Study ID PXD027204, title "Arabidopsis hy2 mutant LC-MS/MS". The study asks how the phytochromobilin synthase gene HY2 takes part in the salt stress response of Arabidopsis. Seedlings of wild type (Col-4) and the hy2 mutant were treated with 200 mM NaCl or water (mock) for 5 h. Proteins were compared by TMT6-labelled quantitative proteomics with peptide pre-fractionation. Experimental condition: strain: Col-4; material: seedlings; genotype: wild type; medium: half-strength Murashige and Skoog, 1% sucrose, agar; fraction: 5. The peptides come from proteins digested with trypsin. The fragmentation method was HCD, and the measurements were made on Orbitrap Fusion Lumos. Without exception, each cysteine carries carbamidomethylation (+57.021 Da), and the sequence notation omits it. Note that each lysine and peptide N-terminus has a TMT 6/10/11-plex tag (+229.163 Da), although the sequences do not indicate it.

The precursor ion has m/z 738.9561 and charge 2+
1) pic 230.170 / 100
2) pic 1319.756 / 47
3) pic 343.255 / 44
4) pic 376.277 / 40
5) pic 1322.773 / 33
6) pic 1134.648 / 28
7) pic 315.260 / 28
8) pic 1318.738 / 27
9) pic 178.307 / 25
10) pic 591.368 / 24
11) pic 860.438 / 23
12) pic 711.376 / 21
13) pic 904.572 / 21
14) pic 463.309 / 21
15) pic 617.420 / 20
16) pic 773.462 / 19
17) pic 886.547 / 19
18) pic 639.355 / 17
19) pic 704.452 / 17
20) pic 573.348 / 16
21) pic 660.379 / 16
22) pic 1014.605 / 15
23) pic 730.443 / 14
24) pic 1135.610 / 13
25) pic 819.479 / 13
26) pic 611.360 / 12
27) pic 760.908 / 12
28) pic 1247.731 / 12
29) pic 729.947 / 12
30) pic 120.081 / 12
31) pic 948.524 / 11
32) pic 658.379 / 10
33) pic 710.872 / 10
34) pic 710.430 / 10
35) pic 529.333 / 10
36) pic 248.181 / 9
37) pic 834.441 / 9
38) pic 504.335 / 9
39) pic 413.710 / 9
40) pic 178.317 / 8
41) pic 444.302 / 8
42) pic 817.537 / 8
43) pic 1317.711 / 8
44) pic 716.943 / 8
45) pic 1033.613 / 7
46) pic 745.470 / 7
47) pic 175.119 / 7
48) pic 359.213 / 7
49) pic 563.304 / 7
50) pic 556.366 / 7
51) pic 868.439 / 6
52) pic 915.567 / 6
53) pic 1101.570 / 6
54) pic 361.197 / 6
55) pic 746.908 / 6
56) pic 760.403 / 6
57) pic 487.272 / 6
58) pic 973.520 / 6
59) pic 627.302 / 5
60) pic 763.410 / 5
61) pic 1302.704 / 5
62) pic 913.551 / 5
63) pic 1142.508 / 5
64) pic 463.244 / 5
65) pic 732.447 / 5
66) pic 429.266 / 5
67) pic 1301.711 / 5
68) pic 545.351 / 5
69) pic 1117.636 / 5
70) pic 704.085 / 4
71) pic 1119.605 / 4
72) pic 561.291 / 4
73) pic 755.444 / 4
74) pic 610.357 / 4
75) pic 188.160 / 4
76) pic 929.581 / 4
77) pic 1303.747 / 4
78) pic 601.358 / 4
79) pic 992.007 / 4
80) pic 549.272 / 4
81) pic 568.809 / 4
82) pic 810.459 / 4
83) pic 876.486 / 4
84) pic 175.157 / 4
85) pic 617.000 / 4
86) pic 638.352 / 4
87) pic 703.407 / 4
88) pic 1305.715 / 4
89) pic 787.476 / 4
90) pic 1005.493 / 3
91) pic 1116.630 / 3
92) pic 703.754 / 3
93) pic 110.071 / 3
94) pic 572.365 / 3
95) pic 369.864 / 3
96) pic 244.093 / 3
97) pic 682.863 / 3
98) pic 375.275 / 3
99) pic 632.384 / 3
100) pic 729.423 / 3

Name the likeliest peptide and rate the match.
LTESLLQSK 99%

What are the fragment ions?
intact tag 230.170, a1 315.260, b1 343.255, y1 376.277, b2 444.302, y2 463.309, a3 545.351, b3 573.348, y3 591.368, a4 632.384, b4 660.379, y4 704.452, prec-H2O++ 729.947, prec-NH3++ 730.443, a5 745.470, b5 773.462, y5 817.537, b6 886.547, y6 904.572, b7 1014.605, y7 1033.613, y8-NH3 1117.636
Probable second peptide in the scan: IWESDLQK, charge 2, m/z 738.93; its peaks: y2 504.335, b2 529.333, y3 617.420, b3 658.379, y4 732.447, y5 819.479, b5 860.438, y6 948.524, b6 973.520